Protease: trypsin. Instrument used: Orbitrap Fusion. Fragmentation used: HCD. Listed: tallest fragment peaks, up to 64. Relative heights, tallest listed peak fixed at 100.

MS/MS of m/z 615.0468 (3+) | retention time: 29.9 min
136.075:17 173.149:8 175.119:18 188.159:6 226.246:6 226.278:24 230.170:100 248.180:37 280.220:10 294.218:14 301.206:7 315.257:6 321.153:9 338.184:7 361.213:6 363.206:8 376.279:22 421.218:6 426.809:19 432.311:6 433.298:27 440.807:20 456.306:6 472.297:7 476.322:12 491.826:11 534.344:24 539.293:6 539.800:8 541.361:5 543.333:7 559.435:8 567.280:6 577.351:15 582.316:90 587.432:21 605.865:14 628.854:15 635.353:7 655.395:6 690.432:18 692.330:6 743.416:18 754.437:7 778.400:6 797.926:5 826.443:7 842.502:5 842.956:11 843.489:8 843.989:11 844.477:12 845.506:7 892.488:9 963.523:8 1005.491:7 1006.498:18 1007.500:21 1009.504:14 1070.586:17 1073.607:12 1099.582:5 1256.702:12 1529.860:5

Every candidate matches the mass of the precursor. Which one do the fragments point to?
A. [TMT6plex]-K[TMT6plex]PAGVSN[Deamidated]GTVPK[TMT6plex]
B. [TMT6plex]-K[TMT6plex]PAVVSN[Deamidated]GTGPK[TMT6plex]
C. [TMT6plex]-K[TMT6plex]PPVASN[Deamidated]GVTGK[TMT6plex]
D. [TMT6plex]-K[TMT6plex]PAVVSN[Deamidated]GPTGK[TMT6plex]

C; [TMT6plex]-K[TMT6plex]PPVASN[Deamidated]GVTGK[TMT6plex]. How many b and y ions match? 7 for A, 5 for B, 15 for C and 8 for D.

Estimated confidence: 98%
Matched peaks:
ion	m/z
cleaved tag	230.17
b1(2+)	294.22
y1	376.28
y2	433.30
b4(2+)	440.81
b5(2+)	476.32
y3	534.34
a1	559.44
PPVASN[Deamidated] internal	567.28
b7(2+)	577.35
b1	587.43
b8(2+)	605.87
y11(2+)	628.85
b9(2+)	655.40
y5	690.43
y7	892.49
y8	963.52
y11	1256.70